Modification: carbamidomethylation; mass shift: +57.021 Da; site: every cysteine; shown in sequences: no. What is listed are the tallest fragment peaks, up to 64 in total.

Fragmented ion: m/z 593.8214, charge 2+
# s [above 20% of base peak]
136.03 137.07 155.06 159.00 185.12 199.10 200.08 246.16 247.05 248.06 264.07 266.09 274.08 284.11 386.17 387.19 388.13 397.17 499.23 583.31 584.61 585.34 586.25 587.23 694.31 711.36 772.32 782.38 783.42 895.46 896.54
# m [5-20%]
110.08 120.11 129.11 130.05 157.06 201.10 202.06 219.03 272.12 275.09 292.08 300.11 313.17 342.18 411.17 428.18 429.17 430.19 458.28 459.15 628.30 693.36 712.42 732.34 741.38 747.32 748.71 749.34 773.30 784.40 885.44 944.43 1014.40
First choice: QYLAQWLEK(+8.01)
Confidence: confident, 99%
Modifications: a heavy SILAC label on K9
Chemical formula: C50[13C]6H83N11[15N]2O15
Precursor error: +0.7 ppm
Share of listed intensity explained: 54%
Species: Homo sapiens
Observed mass: 1185.628 Da
Annotation:
782.38	y6
584.61	prec-H2O^2
583.31	y4
264.07	a2
895.46	y7
137.07	y1-H2O
586.25	b5-H2O
284.11	y2
155.06	y1
397.17	y3
388.13	b3-NH3
274.08	b2-H2O
783.42	y6 M+1
136.03	immonium Y
711.36	y5
896.54	y7 M+1
159.00	immonium W
772.32	b6-H2O
459.15	b4-NH3
885.44	b7-H2O
712.42	y5 M+1
292.08	b2
693.36	y5-H2O
458.28	b4-H2O
1014.40	b8-H2O

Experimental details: Species of origin: Homo sapiens. Data were collected on Orbitrap Fusion. MS2 resolution: low (0.5 m/z tolerance).